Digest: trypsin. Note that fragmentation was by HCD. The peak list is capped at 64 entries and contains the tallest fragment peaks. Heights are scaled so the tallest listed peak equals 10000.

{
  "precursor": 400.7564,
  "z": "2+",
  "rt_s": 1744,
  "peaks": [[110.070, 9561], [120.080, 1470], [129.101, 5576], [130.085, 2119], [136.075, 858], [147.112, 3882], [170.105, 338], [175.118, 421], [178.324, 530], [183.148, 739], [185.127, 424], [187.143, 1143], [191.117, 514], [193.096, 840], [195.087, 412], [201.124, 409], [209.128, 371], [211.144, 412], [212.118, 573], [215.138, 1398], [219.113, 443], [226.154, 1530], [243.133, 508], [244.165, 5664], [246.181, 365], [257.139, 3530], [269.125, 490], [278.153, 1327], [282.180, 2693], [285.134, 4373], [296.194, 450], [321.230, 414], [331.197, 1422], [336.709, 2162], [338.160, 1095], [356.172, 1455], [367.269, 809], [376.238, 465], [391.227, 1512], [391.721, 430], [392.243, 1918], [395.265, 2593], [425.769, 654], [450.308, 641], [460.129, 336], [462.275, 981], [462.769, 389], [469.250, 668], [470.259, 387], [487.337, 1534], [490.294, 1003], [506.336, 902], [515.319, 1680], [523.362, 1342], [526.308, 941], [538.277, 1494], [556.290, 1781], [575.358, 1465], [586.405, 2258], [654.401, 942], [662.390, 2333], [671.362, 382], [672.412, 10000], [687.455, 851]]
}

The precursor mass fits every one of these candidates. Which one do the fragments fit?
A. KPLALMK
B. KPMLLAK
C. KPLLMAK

A (KPLALMK). The counts of b and y ions that match are 9 for A, 6 for B and 7 for C.

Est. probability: 95%
Fragment annotation: 147.112 is y1, 278.153 is y2, 462.275 is y4, 575.358 is y5, 672.412 is y6, 336.709 is y6++, 226.154 is b2, 523.362 is b5, 654.401 is b6, 129.101 is y1-H2O, 130.085 is y1-NH3, 209.128 is b2-NH3, 321.230 is b3-H2O, 506.336 is b5-NH3, 392.243 is precursor-NH3++, 282.180 is int. PLA, 395.265 is int. PLAL, 526.308 is int. PLALM
Further peaks fit a co-eluting peptide: HFALSPK (2+), giving 244.165 is y2, 285.134 is b2, 331.197 is y3, 356.172 is b3, 515.319 is y5, 556.290 is b5, 662.390 is y6